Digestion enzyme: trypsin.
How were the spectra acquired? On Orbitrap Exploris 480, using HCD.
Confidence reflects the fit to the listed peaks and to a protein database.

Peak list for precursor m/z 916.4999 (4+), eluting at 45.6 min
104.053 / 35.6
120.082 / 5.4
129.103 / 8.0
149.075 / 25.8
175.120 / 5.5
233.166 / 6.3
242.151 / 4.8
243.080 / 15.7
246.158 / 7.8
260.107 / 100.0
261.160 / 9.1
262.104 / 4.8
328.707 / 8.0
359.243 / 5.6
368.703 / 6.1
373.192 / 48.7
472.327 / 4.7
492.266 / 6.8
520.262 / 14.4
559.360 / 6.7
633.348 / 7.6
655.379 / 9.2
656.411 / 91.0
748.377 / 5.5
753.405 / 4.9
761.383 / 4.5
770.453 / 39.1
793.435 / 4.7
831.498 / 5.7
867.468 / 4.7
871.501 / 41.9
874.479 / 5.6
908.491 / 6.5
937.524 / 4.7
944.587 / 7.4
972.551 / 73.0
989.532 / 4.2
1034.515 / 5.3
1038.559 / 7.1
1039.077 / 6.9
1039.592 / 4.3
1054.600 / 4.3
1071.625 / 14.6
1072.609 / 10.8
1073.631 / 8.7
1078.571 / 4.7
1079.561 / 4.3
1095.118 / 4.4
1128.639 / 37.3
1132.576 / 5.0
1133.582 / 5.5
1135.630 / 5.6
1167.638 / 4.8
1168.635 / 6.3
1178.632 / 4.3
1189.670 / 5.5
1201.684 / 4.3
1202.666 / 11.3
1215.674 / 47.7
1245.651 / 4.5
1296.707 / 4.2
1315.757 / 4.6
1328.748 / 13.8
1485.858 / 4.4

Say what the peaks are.
260.107: b2, 656.411: y6, 972.551: y9, 373.192: b3, 1215.674: y12, 871.501: y8, 770.453: y7, 1128.639: y11, 104.053: imm(M), 243.080: b2-17, 1071.625: y10, 520.262: b4, 1328.748: y13, 261.160: int. LF, 328.707: y6^2, 246.158: y2, 633.348: b5, 492.266: a4, 559.360: y5, 233.166: int. LF-28, 359.243: y3, 175.120: y1, 748.377: b6, 1133.582: b10, 120.082: imm(F), 1034.515: b9, 242.151: int. QL, 472.327: y4, 1054.600: y10-17, 1296.707: b24^2

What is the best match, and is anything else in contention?
MQLFLDTANVEEIKKAYALGVISGVTTNPSLIAR
Match probability: 0.90

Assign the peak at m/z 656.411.
The peak at m/z 656.411 belongs to y6, i.e. the last 6 residues (PSLIAR), charge 1+.

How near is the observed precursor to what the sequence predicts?
The expected m/z is 916.5011, making the error -1.3 ppm.

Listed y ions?
y1, y2, y3, y4, y5, y6, y7, y8, y9, y10, y11, y12 and y13.